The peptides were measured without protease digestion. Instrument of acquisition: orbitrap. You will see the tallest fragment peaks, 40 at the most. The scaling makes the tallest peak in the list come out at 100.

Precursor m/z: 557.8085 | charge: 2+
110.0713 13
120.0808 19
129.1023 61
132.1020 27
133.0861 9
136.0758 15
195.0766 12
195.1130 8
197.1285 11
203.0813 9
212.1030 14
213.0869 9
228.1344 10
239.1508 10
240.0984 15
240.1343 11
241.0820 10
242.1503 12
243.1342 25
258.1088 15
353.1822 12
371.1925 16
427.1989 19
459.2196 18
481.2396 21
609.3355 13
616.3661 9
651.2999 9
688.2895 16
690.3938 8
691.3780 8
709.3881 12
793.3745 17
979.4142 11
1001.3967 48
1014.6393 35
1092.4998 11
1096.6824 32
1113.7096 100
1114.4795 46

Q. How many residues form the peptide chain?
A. Residues: 9.

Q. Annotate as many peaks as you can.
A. 132.1020 (y(1)) | 616.3661 (y(5)) | 258.1088 (b(2)) | 371.1925 (b(3)) | 243.1342 (y(2)-H2O) | 240.0984 (b(2)-H2O) | 241.0820 (b(2)-NH3) | 353.1822 (b(3)-H2O) | 481.2396 (b(4)-H2O) | 609.3355 (b(5)-H2O) | 709.3881 (b(6)-NH3)

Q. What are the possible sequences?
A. QELQKVQEL
Chance of being right: 99%

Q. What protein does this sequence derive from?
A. Myosin-14 (MYH14, Q7Z406), residues 876 to 884.

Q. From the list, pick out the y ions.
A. y1 and y5.

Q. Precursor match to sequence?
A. Theoretical m/z = 557.8088, thus error = -0.5 ppm.

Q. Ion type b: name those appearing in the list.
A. b2 and b3.